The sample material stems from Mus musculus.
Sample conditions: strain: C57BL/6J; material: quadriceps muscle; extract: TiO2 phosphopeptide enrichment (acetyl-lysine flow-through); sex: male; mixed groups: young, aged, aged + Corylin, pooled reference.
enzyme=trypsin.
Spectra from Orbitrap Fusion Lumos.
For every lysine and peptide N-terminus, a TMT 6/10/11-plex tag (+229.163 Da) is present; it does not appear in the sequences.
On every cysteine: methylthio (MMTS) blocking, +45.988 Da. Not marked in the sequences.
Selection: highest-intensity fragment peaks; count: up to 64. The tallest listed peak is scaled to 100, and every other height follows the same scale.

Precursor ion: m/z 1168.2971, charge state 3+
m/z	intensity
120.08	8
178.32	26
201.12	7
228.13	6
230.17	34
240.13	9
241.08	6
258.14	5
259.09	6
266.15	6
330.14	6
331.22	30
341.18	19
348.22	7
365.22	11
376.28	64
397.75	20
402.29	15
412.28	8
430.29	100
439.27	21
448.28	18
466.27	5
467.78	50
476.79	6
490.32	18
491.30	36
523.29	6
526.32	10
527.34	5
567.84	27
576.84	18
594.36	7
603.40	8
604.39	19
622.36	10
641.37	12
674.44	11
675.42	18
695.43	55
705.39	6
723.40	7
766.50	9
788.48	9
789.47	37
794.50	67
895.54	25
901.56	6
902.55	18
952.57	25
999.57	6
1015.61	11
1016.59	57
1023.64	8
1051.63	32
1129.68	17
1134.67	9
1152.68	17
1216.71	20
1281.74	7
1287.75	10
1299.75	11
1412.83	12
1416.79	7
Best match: TVPPAVTGVTFLSGGQSEEEASINLNAIN(deam)K
Assignment confidence: highly likely, 95%
Mods: deamidation on N29; Calculated monoisotopic mass: 3501.8608 Da; Explained intensity: 73%; Cleavages seen: 22 of 29; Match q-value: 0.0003; Protein match: Fructose-bisphosphate aldolase A (Aldoa, P05064); Location: 260-289; Measured neutral mass: 3501.869 Da
Assigned peaks: 120.08 -> imm(F); 201.12 -> internal VT; 228.13 -> internal IN; 230.17 -> tag ion; 240.13 -> internal VTG-H2O; 241.08 -> internal EE-H2O; 258.14 -> internal VTG; 259.09 -> internal EE; 266.15 -> internal PPA; 330.14 -> internal SGGQ; 331.22 -> b1; 365.22 -> internal VPPA; 376.28 -> y1; 402.29 -> a2; 412.28 -> b2-H2O; 430.29 -> b2; 466.27 -> internal PPAVT; 491.30 -> y2; 523.29 -> internal PPAVTG; 527.34 -> b3; 604.39 -> y3; 675.42 -> y4; 695.43 -> b5; 766.50 -> a6; 789.47 -> y5; 794.50 -> b6; 895.54 -> b7; 902.55 -> y6; 952.57 -> b8; 999.57 -> y7-NH3; 1016.59 -> y7; 1023.64 -> a9; 1051.63 -> b9; 1129.68 -> y8; 1134.67 -> b10-H2O; 1152.68 -> b10; 1216.71 -> y9; 1281.74 -> b11-H2O; 1287.75 -> y10; 1299.75 -> b11; 1412.83 -> b12; 1416.79 -> y11